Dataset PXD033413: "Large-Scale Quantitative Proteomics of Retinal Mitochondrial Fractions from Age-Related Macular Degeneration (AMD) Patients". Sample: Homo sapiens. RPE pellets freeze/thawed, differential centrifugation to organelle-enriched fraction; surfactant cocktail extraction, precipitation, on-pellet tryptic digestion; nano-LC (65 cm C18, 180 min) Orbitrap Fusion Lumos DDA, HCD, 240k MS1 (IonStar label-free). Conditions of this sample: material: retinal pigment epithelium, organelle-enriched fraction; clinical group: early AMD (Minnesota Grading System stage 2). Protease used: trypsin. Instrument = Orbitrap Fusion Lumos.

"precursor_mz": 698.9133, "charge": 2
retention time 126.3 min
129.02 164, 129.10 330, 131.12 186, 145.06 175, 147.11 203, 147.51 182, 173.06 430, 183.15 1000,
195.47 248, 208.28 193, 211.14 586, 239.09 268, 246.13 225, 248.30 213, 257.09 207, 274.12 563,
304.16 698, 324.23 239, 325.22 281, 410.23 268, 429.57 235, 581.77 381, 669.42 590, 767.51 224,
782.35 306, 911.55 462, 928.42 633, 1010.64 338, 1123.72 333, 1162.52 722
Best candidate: IC(+57.02)IVIEPAQLLK
Estimated confidence: 90%
Could also be: nothing close
Elemental formula: C64H113N15O17S | Error: -2.8 ppm | Backbone bonds with an ion: 5 of 11 | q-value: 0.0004 | Protein: Tensin-3 (TNS3, Q68CZ2) | Position in protein: 226-237 | Species: Homo sapiens | Precursor neutral mass: 1395.812 Da | Order taken from the database: I1-C2, I5-E6, P7-L11
Fragment matches:
mz,ion
129.10,y1-H2O
147.11,y1
246.13,a2
274.12,b2
669.42,y6
911.55,y8
1010.64,y9
1123.72,y10